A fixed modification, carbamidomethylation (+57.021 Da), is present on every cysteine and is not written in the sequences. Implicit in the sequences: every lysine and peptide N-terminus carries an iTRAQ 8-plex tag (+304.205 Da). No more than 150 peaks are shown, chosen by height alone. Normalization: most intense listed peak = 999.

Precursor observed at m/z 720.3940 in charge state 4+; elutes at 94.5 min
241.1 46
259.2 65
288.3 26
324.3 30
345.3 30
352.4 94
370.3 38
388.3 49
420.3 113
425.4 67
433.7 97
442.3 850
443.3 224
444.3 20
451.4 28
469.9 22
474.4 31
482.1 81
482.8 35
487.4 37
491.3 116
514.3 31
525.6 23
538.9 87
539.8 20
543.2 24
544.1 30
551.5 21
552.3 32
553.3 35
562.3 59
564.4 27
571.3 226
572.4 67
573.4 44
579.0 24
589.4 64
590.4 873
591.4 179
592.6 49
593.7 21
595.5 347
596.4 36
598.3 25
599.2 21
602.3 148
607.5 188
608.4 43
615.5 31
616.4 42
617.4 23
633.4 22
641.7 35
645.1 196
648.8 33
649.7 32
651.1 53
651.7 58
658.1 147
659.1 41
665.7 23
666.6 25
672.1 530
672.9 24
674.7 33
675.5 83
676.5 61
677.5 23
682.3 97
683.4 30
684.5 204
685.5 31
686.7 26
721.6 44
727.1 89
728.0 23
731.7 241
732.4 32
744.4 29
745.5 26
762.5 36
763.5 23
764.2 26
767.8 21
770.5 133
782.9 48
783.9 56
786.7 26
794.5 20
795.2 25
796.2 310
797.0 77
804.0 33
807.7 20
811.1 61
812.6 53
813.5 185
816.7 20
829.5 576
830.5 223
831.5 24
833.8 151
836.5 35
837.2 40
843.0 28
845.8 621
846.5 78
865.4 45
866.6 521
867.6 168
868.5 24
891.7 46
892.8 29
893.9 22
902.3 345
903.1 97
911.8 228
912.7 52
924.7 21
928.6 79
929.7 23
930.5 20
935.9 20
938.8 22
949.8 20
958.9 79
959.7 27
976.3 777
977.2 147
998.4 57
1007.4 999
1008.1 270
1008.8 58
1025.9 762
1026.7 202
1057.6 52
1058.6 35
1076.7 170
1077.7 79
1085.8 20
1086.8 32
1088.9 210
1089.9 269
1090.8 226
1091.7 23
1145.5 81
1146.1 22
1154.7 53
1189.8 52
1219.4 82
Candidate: DAVIYPILVEFTREVEEEPGLR
Estimated confidence: 99%
PTMs: only the fixed ones | Monoisotopic mass: 2877.5431 Da | Error: +1.3 ppm | Explained intensity: 67% | Protein: Hypoxia up-regulated protein 1 (Hyou1, Q63617) | Precursor neutral mass: 2877.547 Da
Fragment matches:
* 288.3 = y2+
* 345.3 = y3+
* 352.4 = b4++
* 420.3 = b1+
* 442.3 = y4+
* 443.3 = y4+ 13C
* 491.3 = b2+
* 538.9 = b7++
* 553.3 = y5-H2O+
* 571.3 = y5+
* 590.4 = b3+
* 591.4 = b3+ 13C
* 595.5 = b8++
* 607.5 = y10++
* 645.1 = b9++
* 658.1 = y11++
* 672.1 = y17+++
* 675.5 = a4+
* 682.3 = y6-H2O+
* 731.7 = y12++
* 796.2 = y13++
* 829.5 = y7+
* 830.5 = y7+ 13C
* 833.8 = b12++
* 845.8 = y14++
* 866.6 = b5+
* 867.6 = b5+ 13C
* 902.3 = y15++
* 911.8 = b13++
* 928.6 = y8+
* 929.7 = y8+ 13C
* 976.3 = b14++
* 1007.4 = y17++
* 1025.9 = b15++
* 1057.6 = y9+
* 1058.6 = y9+ 13C
* 1076.7 = b7+
* 1077.7 = b7+ 13C
* 1088.9 = y18++
* 1189.8 = b8+
* 1219.4 = b18++

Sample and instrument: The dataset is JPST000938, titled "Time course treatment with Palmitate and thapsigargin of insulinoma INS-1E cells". Source organism: Rattus rattus. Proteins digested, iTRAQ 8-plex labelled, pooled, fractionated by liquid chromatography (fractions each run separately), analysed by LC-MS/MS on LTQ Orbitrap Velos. Experimental condition: material: INS-1E insulinoma cells; strain: INS-1E. Proteolysis: trypsin. Which instrument and fragmentation? LTQ Orbitrap Velos and CID. Expect fragment mass errors of up to 0.5 m/z.